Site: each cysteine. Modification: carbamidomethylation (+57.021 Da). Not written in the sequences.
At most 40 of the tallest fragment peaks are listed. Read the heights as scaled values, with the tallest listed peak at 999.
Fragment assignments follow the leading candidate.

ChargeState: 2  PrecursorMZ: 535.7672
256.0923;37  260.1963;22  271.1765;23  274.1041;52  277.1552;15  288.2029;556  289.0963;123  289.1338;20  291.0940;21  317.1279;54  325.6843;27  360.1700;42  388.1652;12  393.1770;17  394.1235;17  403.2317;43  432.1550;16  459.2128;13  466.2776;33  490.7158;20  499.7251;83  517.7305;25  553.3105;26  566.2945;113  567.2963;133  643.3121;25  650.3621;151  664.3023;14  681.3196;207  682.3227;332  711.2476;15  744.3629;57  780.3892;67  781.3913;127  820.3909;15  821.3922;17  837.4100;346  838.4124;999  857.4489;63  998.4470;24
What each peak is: 256.0923 = b3-H2O; 274.1041 = b3; 277.1552 = y5^2; 325.6843 = y6^2; 466.2776 = y4; 553.3105 = y5; 650.3621 = y6
Best candidate: ASDFPSPPPR (prob. 90%)
PTMs: none | Theoretical neutral mass: 1069.5193 Da | Precursor mass error: +0.5 ppm | Intensity explained: 9% | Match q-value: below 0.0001 | Observed mass: 1069.520 Da | Stretches of unproven order: A1-D3, P7-R10
Likely interfering peptide: ACGVDYDIR (2+), giving 288.2029 = y2; 289.0963 = b3; 388.1652 = b4; 403.2317 = y3; 566.2945 = y4; 681.3196 = y5; 780.3892 = y6; 837.4100 = y7

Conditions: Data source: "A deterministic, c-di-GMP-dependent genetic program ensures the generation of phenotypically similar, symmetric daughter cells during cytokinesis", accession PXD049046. The origin of the sample is Myxococcus xanthus. Sample conditions: material: cells; treatment: biotin 100 µM and cephalexin 35 µg/ml; time: 4 h; medium: 1% CTT liquid medium; extract: streptavidin enrichment of biotinylated proteins, on-bead tryptic digest. Peptides were generated by digestion with trypsin. Tandem mass spectra were obtained on Orbitrap Exploris 480 by means of HCD fragmentation.